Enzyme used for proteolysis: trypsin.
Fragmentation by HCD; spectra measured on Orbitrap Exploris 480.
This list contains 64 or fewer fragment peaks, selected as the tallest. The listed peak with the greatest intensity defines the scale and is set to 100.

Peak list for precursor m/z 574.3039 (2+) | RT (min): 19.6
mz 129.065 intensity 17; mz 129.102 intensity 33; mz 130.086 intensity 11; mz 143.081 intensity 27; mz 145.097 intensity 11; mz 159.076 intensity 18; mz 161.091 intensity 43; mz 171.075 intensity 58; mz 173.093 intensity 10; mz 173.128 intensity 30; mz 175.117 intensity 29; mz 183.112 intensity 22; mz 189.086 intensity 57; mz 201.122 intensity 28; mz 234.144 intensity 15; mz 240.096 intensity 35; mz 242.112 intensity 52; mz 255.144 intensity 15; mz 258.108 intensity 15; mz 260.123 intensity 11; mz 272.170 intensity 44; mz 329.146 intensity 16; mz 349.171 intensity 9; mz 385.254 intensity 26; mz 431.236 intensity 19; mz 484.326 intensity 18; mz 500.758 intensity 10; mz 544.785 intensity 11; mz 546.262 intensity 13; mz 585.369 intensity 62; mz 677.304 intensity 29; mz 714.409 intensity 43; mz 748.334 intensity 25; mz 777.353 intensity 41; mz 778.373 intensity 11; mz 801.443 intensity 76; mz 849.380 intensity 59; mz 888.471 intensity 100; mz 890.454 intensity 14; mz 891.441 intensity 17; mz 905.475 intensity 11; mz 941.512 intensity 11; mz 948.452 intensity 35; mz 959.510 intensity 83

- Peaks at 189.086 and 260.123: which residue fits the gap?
  Here the gap is 71.037, a match for alanine (A) with its residue mass of 71.037.

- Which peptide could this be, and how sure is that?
  STASSETVLPR (99%)

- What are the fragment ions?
  159.076 is internal AS, 161.091 is a2, 171.075 is b2-H2O, 173.128 is internal TV-CO, 175.117 is y1, 183.112 is internal TV-H2O, 189.086 is b2, 201.122 is internal TV, 242.112 is b3-H2O, 255.144 is y2-NH3, 260.123 is b3, 272.170 is y2, 329.146 is b4-H2O, 385.254 is y3, 484.326 is y4, 585.369 is y5, 714.409 is y6, 801.443 is y7, 888.471 is y8, 959.510 is y9

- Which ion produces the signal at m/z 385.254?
  Identity of m/z 385.254: y3 - the last 3 residues (LPR), charge 1+.

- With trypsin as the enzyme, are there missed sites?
  The peptide contains none.

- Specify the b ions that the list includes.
  b2 and b3.